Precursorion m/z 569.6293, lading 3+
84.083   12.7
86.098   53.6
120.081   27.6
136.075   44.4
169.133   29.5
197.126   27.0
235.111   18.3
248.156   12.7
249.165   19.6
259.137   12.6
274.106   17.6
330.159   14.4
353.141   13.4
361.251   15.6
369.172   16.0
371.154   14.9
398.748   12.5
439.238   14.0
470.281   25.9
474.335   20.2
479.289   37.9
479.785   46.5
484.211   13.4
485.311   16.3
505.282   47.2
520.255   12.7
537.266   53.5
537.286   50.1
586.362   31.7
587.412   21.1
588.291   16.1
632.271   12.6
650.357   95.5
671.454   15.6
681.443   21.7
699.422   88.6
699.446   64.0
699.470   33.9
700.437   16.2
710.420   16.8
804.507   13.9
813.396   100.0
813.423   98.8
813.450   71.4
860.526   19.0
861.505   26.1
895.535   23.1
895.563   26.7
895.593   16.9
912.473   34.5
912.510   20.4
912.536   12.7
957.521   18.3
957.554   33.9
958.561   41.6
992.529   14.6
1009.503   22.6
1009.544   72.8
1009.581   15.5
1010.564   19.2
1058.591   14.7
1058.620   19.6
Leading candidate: DGTIDFTPGSELLITK
ID confidence: 99%
Elemental formula: C76H123N17O27 | Error: -6.6 ppm | Explained intensity: 23% | Cleavages seen: 8 of 15 | Protein match: Unconventional myosin-Ic (MYO1C, O00159) | Residues: 1032-1047 | Organism: Homo sapiens | Precursor neutral mass: 1705.866 Da | Residues whose order the peaks leave open: D1-T3, I4-F6, G9-E11, T15-K16
Peak labels: 248.156 is y2; 361.251 is y3; 474.335 is y4; 587.412 is y5; 860.526 is y8; 957.554 is y9; 479.289 is y9^2; 1058.620 is y10; 274.106 is b3; 699.422 is y6-17; 470.281 is y9-18^2; 369.172 is b4-18; 484.211 is b5-18; 86.098 is L/I immonium; 120.081 is F immonium

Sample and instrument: In terms of species, the sample is from Homo sapiens. Digestion enzyme: trypsin. Note that the instrument was TripleTOF 5600.